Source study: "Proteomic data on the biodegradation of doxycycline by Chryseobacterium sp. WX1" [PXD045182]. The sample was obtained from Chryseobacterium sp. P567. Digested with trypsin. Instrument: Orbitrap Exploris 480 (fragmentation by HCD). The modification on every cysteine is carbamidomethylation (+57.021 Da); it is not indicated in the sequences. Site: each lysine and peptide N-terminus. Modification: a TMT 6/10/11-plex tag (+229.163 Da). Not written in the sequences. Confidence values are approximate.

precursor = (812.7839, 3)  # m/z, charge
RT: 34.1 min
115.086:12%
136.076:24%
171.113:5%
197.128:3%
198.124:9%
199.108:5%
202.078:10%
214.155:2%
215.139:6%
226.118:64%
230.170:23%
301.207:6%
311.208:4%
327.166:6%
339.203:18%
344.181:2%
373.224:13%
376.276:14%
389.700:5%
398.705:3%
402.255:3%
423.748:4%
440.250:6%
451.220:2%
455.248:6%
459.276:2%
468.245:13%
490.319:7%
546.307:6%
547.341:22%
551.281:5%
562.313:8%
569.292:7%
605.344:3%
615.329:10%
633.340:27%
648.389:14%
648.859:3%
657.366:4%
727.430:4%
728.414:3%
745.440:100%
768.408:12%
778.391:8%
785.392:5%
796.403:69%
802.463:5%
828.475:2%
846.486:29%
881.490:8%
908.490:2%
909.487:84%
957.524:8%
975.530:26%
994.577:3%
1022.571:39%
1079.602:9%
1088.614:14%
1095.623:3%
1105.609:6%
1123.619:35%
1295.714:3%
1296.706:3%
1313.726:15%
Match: ATGSSYLITPQIETPTGNK (confident)
Precursor error: -0.6 ppm
Matched intensity: 91%
Bonds covered: 17 of 18
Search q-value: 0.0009
Protein: T9SS type A sorting domain-containing protein (EU348_08875, A0A411DLN2)
Protein positions: 79-97
Measured neutral mass: 2435.330 Da
Cleavage: one end was not made by the enzyme
Order taken from the database: P10-Q11
Peak identities:
376.276	y1
490.319	y2
547.341	y3
648.389	y4
745.440	y5
373.224	y5++
846.486	y6
423.748	y6++
975.530	y7
1088.614	y8
1313.726	y10
657.366	y10++
301.207	b1
402.255	b2
459.276	b3
546.307	b4
633.340	b5
796.403	b6
909.487	b7
1022.571	b8
1123.619	b9
727.430	y5-H2O
728.414	y5-NH3
828.475	y6-H2O
957.524	y7-H2O
1295.714	y10-H2O
1296.706	y10-NH3
648.859	y10-NH3++
615.329	b5-H2O
778.391	b6-H2O
1105.609	b9-H2O
605.344	a5
768.408	a6
881.490	a7
994.577	a8
1095.623	a9
171.113	int(TP-CO)
197.128	int(IT-H2O)
198.124	int(PQ-CO)
199.108	int(TP)
215.139	int(IT)
226.118	int(PQ)
327.166	int(TPQ)
339.203	int(PQI)
344.181	int(IET)
440.250	int(ITPQ)
451.220	int(SSYL)
468.245	int(PQIE)
569.292	int(PQIET)
136.076	imm(Y)
230.170	cleaved tag